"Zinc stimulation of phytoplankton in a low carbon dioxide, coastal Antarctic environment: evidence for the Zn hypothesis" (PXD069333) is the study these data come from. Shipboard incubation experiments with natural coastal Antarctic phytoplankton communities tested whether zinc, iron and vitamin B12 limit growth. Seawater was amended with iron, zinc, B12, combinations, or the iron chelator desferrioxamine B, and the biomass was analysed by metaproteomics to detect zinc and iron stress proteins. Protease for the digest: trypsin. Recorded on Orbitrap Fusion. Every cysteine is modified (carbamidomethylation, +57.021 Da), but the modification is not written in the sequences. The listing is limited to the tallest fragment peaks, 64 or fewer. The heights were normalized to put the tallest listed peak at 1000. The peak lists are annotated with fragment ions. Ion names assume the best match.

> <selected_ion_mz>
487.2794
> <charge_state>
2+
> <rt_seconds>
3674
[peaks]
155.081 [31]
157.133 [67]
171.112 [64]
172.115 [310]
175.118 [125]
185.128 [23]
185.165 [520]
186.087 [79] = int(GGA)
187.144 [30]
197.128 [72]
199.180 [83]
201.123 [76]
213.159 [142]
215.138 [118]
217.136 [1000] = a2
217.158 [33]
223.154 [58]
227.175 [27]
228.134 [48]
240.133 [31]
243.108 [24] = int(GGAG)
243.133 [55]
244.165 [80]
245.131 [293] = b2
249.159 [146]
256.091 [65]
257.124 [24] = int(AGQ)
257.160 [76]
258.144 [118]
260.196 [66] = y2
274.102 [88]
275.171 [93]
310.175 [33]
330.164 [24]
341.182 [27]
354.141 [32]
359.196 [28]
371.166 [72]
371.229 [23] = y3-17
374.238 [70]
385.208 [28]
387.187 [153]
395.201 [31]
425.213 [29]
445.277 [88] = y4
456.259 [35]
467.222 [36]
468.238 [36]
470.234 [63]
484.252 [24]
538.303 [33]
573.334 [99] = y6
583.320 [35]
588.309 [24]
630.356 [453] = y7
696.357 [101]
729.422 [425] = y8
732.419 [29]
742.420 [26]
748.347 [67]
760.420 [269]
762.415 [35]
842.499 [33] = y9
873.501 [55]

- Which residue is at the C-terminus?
  Lysine [K].

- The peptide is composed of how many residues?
  Number of residues: 10.

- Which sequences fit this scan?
  1. MLVGGAGQIK (99%)

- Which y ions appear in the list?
  y2, y4, y6, y7, y8 and y9.

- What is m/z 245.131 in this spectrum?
  Peak m/z 245.131 -> b2: the first 2 residues (ML), charge 1+.

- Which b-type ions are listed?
  b2.

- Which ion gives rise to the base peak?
  The signal at m/z 217.136 is annotated a2: the first 2 residues (ML), charge 1+, minus CO.